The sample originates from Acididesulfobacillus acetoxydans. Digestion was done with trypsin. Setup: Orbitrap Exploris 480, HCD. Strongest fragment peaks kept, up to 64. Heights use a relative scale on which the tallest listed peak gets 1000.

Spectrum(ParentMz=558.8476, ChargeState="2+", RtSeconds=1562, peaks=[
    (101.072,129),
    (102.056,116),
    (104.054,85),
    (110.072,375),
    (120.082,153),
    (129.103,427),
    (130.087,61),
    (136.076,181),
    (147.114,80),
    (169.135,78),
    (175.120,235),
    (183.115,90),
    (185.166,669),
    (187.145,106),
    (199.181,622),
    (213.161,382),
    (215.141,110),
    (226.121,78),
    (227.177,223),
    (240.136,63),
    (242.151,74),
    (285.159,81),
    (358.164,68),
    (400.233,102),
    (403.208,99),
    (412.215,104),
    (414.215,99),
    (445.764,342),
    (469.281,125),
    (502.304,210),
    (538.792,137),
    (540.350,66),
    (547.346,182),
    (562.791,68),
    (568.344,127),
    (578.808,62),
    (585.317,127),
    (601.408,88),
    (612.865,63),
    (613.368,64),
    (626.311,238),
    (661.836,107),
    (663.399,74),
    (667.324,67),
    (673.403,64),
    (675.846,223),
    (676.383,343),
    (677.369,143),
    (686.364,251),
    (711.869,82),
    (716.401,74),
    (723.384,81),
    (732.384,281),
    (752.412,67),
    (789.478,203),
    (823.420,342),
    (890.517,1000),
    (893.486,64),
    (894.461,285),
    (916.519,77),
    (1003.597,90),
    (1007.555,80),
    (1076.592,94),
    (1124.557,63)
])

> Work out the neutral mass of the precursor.
(m/z − 1.00728) × 2 = 1115.681 Da.

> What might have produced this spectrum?
IITLEKMLR - 99%

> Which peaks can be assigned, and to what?
102.056,Imm-E
104.054,Imm-M
175.120,y1
199.181,a2
227.177,b2
445.764,y7^2
502.304,y8^2
547.346,y4
676.383,y5
789.478,y6
890.517,y7
1003.597,y8
Probable second peptide in the scan: LAGGVAVIQVGAATETEMKEKK [z=4] - y1 147.114, b3 242.151, b6 469.281, b7 568.344, y7 893.486